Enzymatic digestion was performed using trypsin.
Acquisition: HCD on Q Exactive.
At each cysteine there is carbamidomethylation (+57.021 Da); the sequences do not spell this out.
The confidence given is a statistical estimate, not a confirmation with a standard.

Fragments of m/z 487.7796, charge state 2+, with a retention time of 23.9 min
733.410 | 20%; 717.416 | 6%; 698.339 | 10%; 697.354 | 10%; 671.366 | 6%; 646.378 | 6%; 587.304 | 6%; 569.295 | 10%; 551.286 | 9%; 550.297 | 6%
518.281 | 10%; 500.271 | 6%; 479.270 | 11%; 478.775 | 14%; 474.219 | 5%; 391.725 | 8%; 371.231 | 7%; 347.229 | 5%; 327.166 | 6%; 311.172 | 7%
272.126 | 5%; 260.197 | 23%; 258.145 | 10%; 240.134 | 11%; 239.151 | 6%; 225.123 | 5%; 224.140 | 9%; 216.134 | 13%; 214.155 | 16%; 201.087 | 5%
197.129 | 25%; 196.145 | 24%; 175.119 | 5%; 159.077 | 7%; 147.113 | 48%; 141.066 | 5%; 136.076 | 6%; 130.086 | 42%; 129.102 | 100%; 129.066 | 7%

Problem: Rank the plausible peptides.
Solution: QLSKEELK (confidence 99%)

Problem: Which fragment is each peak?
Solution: 129.10: y(1)-18; 147.11: y(1); 130.09: y(1)-17; 260.20: y(2); 733.41: y(6); 214.16: a(2); 478.78: parent-18^2+; 216.13: internal SK; 479.27: parent-17^2+; 240.13: internal KE-18; 569.30: b(5)-17; 698.34: b(6)-17; 258.15: internal KE; 697.35: b(6)-18; 518.28: y(4); 224.14: b(2)-18; 311.17: b(3)-18; 371.23: y(3)-18; 646.38: y(5); 500.27: y(4)-18; 474.22: internal SKEE; 225.12: b(2)-17

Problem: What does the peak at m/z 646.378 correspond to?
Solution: That peak, m/z 646.378, is y(5): the last 5 residues (KEELK), charge 1+.

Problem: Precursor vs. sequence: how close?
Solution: The m/z calculates to 487.7795, so the error is +0.2 ppm.

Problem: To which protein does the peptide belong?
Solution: HD domain protein (TDE_1256, Q73N99), residues 378 to 385.

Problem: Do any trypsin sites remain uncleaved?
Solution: It contains 1, located after K4.